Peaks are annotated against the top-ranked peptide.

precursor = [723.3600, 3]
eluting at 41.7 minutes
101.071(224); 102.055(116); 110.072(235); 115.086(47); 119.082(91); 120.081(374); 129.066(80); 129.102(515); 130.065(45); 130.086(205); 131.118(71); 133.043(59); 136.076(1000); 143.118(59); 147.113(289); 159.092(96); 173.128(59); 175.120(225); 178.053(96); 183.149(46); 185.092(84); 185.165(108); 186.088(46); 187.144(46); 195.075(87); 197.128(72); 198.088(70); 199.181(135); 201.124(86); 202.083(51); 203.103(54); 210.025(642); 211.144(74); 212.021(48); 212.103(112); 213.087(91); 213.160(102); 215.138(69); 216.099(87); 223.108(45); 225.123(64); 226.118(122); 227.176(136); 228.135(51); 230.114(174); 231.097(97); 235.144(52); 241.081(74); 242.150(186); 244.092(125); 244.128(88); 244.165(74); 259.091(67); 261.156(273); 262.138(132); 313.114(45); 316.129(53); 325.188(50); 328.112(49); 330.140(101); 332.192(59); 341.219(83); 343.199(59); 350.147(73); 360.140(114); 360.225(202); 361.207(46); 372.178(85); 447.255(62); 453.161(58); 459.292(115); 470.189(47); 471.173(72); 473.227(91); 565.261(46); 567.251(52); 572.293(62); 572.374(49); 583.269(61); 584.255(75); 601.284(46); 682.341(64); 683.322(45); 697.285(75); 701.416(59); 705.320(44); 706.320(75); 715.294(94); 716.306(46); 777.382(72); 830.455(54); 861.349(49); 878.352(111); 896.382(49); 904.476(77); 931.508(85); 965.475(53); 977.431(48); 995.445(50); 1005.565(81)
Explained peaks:
101.071 imm. Q
102.055 imm. E
129.102 y1-H2O+
130.086 y1-NH3+
136.076 imm. Y
147.113 y1+
202.083 internal-GGS
212.103 b2-H2O+
213.087 b2-NH3+
230.114 b2+
244.128 y2-NH3+
261.156 y2+
330.140 internal-QGGS
343.199 y3-NH3+
360.140 internal-Q[Deamidated]TE
360.225 y3+
372.178 internal-EEL
459.292 y4+
473.227 internal-LQ[Deamidated]TE
572.374 y5+
701.416 y6+
715.294 b8-H2O+
830.455 y7+
896.382 b9+
931.508 y8+
977.431 b10-H2O+
995.445 b10+
Rank 1: TQGGSQSSYVLQ[Deamidated]TEELVVNK (90%); or TQGGSQSSYVLQTEELVVNK at M+1 (10%)
Intensity explained: 41%
Backbone bonds with an ion: 11 of 19
Residues whose order the peaks leave open: T1-Q2, G3-Y9, L11-Q12

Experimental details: Sample from Homo sapiens. Conditions of this sample: material: ejaculated spermatozoa. Cleavage enzyme: trypsin. MS2 fragmentation method: HCD.